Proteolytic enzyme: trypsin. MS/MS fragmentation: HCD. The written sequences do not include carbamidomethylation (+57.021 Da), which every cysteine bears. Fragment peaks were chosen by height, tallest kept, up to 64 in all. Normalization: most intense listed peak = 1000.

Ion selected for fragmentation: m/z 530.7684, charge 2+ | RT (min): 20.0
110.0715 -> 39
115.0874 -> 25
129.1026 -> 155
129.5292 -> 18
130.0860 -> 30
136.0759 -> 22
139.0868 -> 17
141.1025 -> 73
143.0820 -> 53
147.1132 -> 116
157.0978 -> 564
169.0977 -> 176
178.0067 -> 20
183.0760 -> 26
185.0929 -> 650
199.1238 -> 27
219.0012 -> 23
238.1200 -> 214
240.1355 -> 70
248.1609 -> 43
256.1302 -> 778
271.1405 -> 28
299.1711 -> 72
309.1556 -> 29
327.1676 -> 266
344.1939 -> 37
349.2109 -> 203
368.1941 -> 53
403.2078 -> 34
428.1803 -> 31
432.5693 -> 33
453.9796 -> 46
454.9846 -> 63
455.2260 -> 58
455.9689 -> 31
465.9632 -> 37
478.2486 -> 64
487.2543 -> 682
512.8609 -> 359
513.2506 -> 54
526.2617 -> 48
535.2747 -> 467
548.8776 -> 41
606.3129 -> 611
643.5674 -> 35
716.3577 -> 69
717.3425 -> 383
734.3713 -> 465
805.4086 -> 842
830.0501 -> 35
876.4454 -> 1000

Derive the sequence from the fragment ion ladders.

The precursor appears at m/z 530.7684 with charge 2+; its neutral mass is 1059.522 Da.

y series, C-terminal residue first, counted from water plus a proton (19.018):
y1 147.1132: +128.0954 = K
y2 248.1609: +101.0477 = T
y3 349.2109: +101.0500 = T
y4 478.2486: +129.0377 = E
y5 535.2747: +57.0261 = G
y6 606.3129: +71.0382 = A
y7 734.3713: +128.0584 = Q
y8 805.4086: +71.0373 = A
y9 876.4454: +71.0368 = A
Gap between the last y ion and the whole peptide (MH+): 184.08 = maybe P + S; order not shown

Take a proton (1.007) as the start and read the b series from the N-terminus:
b2 185.0929: +184.0856 = maybe P + S; order not shown
b3 256.1302: +71.0373 = A
b4 327.1676: +71.0374 = A
b5 455.2260: +128.0584 = Q
b6 526.2617: +71.0357 = A

That gives [gap 184.0856]AAQAGETTK; these steps do not settle the rest.

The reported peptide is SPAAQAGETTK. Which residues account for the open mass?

184.0856 Da is SP, whose residues add up to 184.085.
Its calculated mass is 1059.520 Da, and the precursor gives 1059.522.

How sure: confident, 99%
Fragment annotation:
147.1132  y1
248.1609  y2
349.2109  y3
478.2486  y4
535.2747  y5
606.3129  y6
734.3713  y7
805.4086  y8
403.2078  y8^2
876.4454  y9
487.2543  y10^2
185.0929  b2
256.1302  b3
327.1676  b4
455.2260  b5
526.2617  b6
129.1026  y1-H2O
130.0860  y1-NH3
716.3577  y7-H2O
717.3425  y7-NH3
238.1200  b3-H2O
309.1556  b4-H2O
157.0978  a2
299.1711  a4
115.0874  int. AA-CO
141.1025  int. PA-CO
143.0820  int. AA
169.0977  int. PA
240.1355  int. PAA
271.1405  int. AAQ
368.1941  int. PAAQ